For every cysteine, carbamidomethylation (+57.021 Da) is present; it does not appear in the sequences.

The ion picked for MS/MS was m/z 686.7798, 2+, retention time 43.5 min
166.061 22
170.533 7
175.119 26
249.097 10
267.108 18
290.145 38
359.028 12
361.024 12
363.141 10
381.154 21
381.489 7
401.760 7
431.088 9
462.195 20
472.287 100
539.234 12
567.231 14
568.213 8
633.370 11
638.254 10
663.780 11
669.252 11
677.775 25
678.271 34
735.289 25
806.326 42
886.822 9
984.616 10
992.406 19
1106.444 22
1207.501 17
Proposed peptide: [Formyl]-HTNWAGTDGDDR
Estimated confidence: fairly high, 90%
Modifications: formylation on the N-terminus
Elemental formula: C55H77N19O23
Calculated monoisotopic mass: 1371.5440 Da
Mass error: +0.8 ppm
Protein match: Porin (aq_1862, O67714)
Species: Aquifex aeolicus
Neutral mass: 1371.545 Da
Identified fragments:
166.061 → b1
175.119 → y1
249.097 → b2-H2O
267.108 → b2
290.145 → y2
363.141 → b3-H2O
381.154 → b3
462.195 → y4
539.234 → a4
567.231 → b4
677.775 → parent-H2O²⁺
678.271 → y6
735.289 → y7
806.326 → y8
992.406 → y9
1106.444 → y10
1207.501 → y11

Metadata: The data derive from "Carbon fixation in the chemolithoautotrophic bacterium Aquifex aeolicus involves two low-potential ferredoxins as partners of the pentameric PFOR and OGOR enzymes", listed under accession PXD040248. The material is from Aquifex aeolicus. Recorded for this sample: strain: VF5; material: cells; medium: SME mineral medium with thiosulfate under H2/CO2; time: late exponential phase; extract: total protein extract (5% SDS), S-Trap digestion. The digest was prepared with trypsin. Instrument and fragmentation method: Q Exactive, HCD.